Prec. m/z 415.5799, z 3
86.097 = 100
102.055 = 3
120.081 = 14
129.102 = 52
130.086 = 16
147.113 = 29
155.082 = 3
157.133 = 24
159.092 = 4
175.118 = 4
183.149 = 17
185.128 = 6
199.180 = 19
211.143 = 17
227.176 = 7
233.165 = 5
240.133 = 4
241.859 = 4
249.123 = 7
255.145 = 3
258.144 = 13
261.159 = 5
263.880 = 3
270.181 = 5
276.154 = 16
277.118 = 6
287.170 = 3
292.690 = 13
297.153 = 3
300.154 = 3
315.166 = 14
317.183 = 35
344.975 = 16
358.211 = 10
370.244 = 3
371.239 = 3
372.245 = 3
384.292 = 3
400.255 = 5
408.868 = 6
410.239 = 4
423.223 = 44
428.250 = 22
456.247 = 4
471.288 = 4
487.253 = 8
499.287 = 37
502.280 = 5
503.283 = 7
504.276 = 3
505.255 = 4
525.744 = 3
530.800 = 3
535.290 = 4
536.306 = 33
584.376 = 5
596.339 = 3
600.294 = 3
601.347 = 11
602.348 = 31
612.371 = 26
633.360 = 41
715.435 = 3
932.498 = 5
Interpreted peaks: 147.113 -> y1; 276.154 -> y2; 423.223 -> y3; 536.306 -> y4; 633.360 -> y5; 317.183 -> y5^2; 932.498 -> y8; 530.800 -> y9^2; 185.128 -> b2; 370.244 -> b4; 499.287 -> b5; 612.371 -> b6; 129.102 -> y1-18; 130.086 -> y1-17; 258.144 -> y2-18; 157.133 -> a2; 471.288 -> a5; 584.376 -> a6; 183.149 -> internal-LP-28; 211.143 -> internal-LP; 233.165 -> internal-LF-28; 249.123 -> internal-FE-28; 261.159 -> internal-LF; 277.118 -> internal-FE; 297.153 -> internal-KGE-18; 300.154 -> internal-GEL; 315.166 -> internal-KGE; 358.211 -> internal-PLF; 428.250 -> internal-IKGE; 487.253 -> internal-PLFE; 86.097 -> imm. L/I; 102.055 -> imm. E; 120.081 -> imm. F
Peptide matches:
* AIKGELPLFEK (prob. 0.99)
Formula: C59H97N13O16 | Theoretical neutral mass: 1243.7176 Da | Mass error: +0.2 ppm | Intensity explained: 77% | Backbone bonds with an ion: 9 of 10 | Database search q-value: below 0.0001 | From protein: FAD dependent acyl-CoA dehydrogenase (BATR1942_14330, A0ABN3ZFG1) | Species: Bacillus atrophaeus | Observed mass: 1243.718 Da | Residues whose order the peaks leave open: A1-I2

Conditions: The analysed material came from Bacillus atrophaeus ATCC 9372. The peptides result from digestion with trypsin. Run on Q Exactive HF.